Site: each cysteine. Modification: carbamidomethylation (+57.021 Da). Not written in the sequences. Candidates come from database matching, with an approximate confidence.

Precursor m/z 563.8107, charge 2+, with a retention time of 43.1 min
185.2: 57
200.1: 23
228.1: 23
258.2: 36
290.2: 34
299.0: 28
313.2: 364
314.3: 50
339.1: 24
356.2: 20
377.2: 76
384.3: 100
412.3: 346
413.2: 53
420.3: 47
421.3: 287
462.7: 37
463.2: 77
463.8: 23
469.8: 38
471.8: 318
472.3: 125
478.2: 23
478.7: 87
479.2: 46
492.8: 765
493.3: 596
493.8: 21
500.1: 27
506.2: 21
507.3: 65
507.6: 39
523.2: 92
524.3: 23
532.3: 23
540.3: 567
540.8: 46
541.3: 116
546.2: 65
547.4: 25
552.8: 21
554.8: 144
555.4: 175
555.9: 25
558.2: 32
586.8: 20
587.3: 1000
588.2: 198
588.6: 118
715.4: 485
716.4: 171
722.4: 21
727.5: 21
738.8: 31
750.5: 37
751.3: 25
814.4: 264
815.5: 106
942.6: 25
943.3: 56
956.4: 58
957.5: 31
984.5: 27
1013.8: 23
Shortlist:
  IAQVQPLSDR, secure
Elemental formula: C48H83N15O16
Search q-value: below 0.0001
Source protein: Uncharacterized protein (AB1Y20_002518, A0AB34JBK4)
Location: 578-587
Order taken from the database: P6-L7, D9-R10
Assigned peaks:
- 587.3: y5
- 540.3: b5
- 715.4: y6
- 313.2: b3
- 412.3: b4
- 471.8: y8++
- 814.4: y7
- 588.2: y5 13C
- 716.4: y6 13C
- 554.8: p-H2O++
- 815.5: y7 13C
- 384.3: a4
- 523.2: b5-NH3
- 377.2: y3
- 507.3: y9++
- 185.2: b2
- 413.2: b4 13C
- 750.5: b7
- 290.2: y2
- 942.6: y8
- 524.3: b5-NH3 13C

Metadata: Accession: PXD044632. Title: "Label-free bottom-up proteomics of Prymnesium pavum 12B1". This sample is of Prymnesium parvum origin. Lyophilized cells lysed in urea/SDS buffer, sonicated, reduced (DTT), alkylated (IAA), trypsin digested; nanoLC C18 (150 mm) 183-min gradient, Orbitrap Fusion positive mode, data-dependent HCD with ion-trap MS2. Protease for the digest: trypsin. Fragmentation by CID; spectra measured on Orbitrap Fusion. Fragment m/z values are accurate only to about 0.5.